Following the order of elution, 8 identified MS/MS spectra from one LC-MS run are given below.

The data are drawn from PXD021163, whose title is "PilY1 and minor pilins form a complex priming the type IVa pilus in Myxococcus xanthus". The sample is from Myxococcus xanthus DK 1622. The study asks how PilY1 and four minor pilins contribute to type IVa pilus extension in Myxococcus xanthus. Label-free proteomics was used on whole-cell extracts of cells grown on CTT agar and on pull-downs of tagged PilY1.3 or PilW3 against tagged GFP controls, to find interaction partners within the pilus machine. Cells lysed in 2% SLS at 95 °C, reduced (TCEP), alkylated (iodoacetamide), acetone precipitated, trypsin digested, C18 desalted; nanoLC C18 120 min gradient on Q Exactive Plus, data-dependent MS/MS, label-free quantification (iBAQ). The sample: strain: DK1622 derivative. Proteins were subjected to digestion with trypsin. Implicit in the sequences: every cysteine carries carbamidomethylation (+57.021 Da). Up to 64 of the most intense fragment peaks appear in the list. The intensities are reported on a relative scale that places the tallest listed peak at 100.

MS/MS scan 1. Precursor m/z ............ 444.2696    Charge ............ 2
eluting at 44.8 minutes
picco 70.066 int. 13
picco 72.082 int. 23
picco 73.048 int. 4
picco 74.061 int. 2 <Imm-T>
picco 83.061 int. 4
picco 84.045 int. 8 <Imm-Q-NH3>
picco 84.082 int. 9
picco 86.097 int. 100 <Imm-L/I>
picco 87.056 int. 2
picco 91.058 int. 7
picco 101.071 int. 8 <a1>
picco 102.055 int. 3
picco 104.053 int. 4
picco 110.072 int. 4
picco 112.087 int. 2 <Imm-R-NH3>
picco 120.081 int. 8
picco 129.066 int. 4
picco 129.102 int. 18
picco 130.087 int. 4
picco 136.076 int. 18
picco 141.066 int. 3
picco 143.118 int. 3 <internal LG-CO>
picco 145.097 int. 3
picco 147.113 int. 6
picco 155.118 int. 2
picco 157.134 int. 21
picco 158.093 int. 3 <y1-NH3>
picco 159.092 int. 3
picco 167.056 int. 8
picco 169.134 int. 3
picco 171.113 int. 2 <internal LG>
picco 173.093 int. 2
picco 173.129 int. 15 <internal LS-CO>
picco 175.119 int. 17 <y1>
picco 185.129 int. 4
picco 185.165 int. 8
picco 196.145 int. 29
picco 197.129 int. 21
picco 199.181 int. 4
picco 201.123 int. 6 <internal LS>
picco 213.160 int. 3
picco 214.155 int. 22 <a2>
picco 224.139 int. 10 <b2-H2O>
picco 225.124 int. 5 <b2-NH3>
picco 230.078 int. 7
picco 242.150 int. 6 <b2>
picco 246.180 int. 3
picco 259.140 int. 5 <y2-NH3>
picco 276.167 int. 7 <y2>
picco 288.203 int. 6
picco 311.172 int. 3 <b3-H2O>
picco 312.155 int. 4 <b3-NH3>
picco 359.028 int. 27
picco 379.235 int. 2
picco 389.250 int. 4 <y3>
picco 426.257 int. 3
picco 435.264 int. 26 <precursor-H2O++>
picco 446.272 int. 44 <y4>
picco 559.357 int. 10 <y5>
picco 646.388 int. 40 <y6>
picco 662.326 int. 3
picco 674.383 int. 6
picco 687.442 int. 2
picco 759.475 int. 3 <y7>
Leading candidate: QLSLGLTR
P(correct): 99%
Other possibilities: none in contention
Explained intensity: 54% | Bonds covered: 7 of 7

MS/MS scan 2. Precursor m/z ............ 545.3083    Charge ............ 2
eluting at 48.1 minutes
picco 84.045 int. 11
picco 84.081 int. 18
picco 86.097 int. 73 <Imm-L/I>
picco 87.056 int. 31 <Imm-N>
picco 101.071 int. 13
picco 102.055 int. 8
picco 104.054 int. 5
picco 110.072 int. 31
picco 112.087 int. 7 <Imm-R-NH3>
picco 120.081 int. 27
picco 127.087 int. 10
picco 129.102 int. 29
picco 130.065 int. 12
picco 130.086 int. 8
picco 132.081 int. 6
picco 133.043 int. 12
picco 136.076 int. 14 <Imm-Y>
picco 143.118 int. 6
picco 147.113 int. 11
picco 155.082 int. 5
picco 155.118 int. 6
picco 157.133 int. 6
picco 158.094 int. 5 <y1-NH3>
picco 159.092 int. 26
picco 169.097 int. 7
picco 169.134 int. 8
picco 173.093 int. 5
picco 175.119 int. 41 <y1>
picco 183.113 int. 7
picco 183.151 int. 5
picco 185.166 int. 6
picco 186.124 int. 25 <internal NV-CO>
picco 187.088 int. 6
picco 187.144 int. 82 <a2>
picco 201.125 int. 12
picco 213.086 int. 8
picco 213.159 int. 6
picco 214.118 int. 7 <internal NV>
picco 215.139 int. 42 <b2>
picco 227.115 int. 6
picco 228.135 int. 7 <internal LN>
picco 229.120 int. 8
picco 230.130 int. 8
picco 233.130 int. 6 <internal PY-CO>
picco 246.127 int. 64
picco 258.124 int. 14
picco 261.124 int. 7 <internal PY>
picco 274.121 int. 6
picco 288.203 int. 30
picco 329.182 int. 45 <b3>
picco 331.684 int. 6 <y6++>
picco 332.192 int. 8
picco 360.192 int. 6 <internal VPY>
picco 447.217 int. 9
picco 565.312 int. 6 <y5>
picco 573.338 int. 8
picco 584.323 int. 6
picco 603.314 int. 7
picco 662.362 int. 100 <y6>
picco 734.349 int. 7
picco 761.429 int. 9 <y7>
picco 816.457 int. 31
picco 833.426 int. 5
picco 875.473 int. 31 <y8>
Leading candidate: TLNVPYVAGR
P(correct): 99%
Other possibilities: none in contention
Explained intensity: 51% | Bonds covered: 5 of 9

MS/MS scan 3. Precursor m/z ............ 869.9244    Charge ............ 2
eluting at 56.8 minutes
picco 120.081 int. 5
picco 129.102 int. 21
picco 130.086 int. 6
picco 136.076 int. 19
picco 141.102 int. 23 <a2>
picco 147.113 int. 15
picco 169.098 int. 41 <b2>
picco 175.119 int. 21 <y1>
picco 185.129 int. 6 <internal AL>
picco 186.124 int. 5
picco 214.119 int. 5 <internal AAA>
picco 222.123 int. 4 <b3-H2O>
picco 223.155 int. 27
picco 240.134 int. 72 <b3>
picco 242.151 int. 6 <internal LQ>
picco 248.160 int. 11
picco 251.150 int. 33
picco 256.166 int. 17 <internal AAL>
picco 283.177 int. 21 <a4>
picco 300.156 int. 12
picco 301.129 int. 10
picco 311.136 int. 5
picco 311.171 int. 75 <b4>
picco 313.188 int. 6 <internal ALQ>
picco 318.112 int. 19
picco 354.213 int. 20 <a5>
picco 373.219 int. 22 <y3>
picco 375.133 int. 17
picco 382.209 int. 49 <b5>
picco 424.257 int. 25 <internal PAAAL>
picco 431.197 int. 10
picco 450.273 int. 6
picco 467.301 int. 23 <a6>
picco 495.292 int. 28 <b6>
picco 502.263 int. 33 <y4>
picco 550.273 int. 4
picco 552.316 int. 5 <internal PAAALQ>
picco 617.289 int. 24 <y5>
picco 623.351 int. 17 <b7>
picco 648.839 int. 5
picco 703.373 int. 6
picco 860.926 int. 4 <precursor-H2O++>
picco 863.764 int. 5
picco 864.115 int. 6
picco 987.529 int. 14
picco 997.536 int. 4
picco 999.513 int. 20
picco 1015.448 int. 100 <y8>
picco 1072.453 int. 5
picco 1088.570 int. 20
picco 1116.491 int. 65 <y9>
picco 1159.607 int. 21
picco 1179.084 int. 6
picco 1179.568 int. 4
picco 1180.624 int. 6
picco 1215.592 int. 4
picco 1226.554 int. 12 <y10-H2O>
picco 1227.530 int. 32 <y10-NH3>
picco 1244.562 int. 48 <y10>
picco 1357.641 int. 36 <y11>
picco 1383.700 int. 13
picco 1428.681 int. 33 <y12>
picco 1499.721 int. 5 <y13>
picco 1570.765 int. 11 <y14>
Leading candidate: APAAALQTPWDDEPTR
P(correct): 99%
Other possibilities: none in contention
Explained intensity: 71% | Bonds covered: 11 of 15

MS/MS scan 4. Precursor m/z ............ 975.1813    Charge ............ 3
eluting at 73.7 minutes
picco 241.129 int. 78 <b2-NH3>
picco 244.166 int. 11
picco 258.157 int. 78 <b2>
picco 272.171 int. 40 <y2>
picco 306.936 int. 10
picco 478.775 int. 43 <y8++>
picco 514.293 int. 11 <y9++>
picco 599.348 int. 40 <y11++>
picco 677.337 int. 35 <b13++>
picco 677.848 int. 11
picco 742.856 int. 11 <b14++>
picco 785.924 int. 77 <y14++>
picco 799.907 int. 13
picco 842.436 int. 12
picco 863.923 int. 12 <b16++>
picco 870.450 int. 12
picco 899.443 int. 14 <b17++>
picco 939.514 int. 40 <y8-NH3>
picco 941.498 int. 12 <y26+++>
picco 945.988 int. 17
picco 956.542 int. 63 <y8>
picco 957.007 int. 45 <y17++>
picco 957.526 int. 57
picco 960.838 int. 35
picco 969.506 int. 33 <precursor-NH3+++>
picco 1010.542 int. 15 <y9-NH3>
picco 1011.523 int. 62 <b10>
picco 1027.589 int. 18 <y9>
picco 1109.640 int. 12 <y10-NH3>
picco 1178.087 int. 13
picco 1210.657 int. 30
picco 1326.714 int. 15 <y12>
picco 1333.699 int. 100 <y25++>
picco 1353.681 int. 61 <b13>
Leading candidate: TRPVVQSGADQVDMLEAVAPGQFVRPR
P(correct): 90%
Other possibilities: none in contention
Explained intensity: 80% | Bonds covered: 11 of 26

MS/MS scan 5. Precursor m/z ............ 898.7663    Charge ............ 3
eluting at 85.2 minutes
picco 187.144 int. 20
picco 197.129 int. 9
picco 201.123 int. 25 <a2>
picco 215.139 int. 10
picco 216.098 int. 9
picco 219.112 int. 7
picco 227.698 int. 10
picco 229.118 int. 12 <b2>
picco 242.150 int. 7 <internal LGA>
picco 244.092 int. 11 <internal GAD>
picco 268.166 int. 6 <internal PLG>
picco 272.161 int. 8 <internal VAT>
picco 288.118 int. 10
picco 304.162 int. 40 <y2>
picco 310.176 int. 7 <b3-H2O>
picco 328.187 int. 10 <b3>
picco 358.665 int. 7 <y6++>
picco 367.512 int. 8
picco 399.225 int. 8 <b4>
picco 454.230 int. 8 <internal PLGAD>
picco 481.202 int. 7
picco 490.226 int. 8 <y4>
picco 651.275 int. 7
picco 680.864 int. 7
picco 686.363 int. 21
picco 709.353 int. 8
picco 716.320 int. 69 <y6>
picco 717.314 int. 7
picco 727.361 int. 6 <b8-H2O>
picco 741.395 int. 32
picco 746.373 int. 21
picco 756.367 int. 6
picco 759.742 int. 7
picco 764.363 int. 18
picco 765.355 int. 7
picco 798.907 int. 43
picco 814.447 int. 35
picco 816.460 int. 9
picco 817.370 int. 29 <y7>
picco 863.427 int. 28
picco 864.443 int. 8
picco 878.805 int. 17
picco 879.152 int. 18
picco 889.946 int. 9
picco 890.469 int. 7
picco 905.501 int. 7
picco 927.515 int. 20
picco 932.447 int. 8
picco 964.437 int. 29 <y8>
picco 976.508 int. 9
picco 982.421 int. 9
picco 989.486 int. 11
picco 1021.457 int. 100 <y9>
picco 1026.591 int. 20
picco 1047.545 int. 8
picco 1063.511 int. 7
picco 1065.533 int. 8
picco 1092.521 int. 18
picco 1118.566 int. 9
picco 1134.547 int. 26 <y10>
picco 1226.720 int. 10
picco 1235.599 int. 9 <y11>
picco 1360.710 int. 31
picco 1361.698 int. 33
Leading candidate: EVVATGTSPLGADGGFTIGFTPEADER
P(correct): 90%
Other possibilities: none in contention
Explained intensity: 41% | Bonds covered: 11 of 26

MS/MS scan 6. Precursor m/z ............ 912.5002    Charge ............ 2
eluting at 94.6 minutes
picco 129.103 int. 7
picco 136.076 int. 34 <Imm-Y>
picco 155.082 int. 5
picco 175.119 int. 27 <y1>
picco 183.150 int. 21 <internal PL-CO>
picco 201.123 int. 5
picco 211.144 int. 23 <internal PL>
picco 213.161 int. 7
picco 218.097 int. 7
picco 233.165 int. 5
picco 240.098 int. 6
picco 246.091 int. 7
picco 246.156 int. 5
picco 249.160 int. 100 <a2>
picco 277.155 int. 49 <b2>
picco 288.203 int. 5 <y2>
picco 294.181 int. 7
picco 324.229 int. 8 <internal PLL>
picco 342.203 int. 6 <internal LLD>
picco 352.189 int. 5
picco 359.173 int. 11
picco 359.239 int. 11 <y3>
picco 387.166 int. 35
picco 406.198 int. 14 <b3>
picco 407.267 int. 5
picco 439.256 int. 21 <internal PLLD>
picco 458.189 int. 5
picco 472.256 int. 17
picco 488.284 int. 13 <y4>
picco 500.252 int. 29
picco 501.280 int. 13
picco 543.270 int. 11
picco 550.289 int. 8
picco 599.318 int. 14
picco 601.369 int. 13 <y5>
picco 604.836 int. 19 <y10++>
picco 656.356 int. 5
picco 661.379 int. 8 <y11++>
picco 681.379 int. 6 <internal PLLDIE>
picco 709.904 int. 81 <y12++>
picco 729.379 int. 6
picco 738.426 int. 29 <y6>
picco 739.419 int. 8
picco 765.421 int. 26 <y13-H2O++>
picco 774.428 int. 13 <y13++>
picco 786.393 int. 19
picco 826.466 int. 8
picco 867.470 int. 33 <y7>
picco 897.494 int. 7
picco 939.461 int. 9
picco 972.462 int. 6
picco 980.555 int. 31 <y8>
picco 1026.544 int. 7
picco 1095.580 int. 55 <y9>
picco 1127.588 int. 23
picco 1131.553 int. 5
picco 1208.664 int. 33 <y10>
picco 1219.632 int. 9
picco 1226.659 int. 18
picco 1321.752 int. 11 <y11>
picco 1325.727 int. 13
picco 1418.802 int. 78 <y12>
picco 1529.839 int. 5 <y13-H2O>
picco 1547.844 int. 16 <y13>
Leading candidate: YIEPLLDIEHLEAIR
P(correct): 99%
Other possibilities: none in contention
Explained intensity: 69% | Bonds covered: 13 of 14

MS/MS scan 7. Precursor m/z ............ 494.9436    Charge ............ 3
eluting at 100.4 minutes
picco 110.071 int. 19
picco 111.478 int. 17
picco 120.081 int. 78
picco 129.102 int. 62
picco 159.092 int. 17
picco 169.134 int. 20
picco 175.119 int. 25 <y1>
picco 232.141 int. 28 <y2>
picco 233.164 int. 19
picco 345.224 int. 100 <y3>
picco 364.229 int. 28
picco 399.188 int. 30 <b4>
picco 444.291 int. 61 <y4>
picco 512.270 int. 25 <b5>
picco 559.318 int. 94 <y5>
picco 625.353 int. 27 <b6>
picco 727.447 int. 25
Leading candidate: TPEALLADLDVLGR
P(correct): 99%
Other possibilities: none in contention
Explained intensity: 58% | Bonds covered: 8 of 13

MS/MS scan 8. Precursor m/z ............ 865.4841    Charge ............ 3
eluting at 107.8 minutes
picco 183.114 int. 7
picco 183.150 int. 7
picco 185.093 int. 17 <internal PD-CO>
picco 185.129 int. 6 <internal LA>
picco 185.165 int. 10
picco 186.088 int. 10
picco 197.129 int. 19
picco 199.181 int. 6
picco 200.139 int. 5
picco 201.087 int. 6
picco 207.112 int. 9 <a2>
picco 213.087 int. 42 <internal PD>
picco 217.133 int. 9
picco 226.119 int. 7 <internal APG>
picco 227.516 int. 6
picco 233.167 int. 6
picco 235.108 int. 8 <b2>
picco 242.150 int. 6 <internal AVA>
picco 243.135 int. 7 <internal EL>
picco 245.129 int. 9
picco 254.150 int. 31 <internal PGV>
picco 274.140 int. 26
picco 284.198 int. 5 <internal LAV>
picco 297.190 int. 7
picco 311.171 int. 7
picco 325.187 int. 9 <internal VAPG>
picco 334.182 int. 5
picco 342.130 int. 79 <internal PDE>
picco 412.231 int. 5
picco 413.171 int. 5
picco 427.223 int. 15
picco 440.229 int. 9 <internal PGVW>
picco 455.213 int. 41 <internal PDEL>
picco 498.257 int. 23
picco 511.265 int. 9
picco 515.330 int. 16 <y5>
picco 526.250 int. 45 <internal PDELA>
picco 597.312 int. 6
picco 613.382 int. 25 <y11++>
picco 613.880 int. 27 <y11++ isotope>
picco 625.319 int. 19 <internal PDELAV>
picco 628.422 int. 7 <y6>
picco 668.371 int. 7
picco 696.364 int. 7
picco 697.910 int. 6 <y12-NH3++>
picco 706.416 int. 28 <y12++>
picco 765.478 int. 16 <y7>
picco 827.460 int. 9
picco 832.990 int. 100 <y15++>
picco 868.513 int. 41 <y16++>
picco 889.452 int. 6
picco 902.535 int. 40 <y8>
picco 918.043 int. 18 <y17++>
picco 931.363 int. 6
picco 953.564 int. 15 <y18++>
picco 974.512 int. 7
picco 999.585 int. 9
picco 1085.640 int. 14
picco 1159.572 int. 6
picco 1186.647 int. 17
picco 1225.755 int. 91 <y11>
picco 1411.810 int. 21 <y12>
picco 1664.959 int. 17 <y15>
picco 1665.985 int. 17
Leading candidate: YAPDELAVAPGVWPLIHHLGVALR
P(correct): 90%
Other possibilities: none in contention
Explained intensity: 72% | Bonds covered: 11 of 23